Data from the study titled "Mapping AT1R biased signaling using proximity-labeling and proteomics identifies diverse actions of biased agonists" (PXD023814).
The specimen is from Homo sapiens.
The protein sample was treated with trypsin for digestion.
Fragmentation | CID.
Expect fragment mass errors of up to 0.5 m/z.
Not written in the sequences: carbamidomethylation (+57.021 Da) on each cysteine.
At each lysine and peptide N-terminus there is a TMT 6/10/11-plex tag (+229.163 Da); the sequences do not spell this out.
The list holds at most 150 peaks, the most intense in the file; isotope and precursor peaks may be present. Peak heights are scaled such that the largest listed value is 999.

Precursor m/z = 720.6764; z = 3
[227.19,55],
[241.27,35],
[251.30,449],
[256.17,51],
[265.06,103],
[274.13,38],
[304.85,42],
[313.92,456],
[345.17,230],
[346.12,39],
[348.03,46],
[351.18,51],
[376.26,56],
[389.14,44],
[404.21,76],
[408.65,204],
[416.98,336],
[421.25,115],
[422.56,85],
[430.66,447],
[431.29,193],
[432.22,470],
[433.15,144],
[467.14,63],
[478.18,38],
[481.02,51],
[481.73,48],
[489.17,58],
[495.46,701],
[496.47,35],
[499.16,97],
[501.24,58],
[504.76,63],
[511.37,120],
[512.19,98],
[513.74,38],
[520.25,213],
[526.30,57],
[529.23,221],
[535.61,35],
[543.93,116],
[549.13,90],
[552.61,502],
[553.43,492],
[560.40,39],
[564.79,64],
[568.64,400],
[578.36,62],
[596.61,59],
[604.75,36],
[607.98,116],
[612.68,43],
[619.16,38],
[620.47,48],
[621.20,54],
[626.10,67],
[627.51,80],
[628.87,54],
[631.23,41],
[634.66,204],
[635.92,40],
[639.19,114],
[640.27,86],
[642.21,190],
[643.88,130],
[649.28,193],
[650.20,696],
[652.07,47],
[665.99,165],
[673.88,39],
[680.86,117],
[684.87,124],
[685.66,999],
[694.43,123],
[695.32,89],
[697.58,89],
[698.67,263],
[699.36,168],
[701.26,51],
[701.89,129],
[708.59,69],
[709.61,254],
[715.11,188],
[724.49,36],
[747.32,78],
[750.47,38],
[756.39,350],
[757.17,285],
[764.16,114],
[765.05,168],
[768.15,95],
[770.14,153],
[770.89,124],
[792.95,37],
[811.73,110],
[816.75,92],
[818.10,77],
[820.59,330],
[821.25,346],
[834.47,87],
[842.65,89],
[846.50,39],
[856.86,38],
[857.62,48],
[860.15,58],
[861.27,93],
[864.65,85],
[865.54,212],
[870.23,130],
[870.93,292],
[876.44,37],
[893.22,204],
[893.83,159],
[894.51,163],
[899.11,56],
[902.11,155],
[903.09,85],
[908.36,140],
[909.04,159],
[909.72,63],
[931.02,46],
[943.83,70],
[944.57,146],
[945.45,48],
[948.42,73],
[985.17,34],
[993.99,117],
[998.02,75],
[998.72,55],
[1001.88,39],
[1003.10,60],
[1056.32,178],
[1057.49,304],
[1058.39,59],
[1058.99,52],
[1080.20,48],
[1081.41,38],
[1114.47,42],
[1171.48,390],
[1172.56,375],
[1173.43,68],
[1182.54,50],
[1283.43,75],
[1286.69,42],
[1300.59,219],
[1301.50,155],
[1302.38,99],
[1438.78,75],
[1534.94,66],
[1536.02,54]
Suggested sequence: DSPPPHEDYEDEVFVR
Reliability: very high
Other candidates: none in contention
PTMs: only the fixed ones | Elemental formula: C93[13C]4H139N22[15N]O33 | Monoisotopic mass: 2159.0010 Da | Intensity explained: 26% | Cleavages seen: 12 of 15 | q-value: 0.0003 | Protein: Protein Shroom3 (SHROOM3, Q8TF72) | Order taken from the database: P5-H6, Y9-E10, V15-R16
Assigned peaks:
mz,ion
274.13,y2
421.25,y3
520.25,y4
649.28,y5
1171.48,y9
1300.59,y10
768.15,y12^2+
908.36,y15^2+
345.17,b1
432.22,b2
529.23,b3
430.66,b6^2+
495.46,b7^2+
552.61,b8^2+
698.67,b10^2+
756.39,b11^2+
821.25,b12^2+
870.23,b13^2+
256.17,y2-H2O
501.24,a3
433.15,b2 M+1
1301.50,y10 M+1